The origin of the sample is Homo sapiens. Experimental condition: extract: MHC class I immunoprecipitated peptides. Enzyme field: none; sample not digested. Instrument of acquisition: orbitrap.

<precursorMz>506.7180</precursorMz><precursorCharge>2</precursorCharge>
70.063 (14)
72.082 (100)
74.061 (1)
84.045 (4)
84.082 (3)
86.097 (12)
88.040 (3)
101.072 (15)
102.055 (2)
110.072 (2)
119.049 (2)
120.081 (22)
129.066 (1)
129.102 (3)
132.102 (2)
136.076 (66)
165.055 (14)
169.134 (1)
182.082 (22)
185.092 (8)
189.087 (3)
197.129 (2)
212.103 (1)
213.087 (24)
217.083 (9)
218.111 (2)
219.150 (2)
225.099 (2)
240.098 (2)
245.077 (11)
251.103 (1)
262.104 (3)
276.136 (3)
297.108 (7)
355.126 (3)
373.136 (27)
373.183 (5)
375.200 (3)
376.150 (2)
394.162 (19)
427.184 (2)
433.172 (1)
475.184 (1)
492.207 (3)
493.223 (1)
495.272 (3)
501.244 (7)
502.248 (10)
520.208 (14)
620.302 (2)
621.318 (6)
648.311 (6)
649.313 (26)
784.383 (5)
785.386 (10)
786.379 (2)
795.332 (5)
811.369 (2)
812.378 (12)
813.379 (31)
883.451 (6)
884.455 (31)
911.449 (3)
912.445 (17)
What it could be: {"DEQFVPDY": "99%"}
Formula: C46H61N9O17
Matched intensity: 60%
Cleavages seen: 6 of 7
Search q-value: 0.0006
Source protein: ETS translocation variant 1 (ETV1, P50549)
Annotation: y1 at 182.082 | y2 at 297.108 | y3 at 394.162 | b2 at 245.077 | b3 at 373.136 | b4 at 520.208 | y3-H2O at 376.150 | b3-H2O at 355.126 | a1 at 88.040 | a2 at 217.083 | a4 at 492.207 | internal VP-CO at 169.134 | internal PD-CO at 185.092 | internal VP at 197.129 | internal PD at 213.087 | internal QF at 276.136 | imm P at 70.063 | imm V at 72.082 | imm E-H2O at 84.045 | imm Q at 101.072 | imm E at 102.055 | imm F at 120.081 | imm Y at 136.076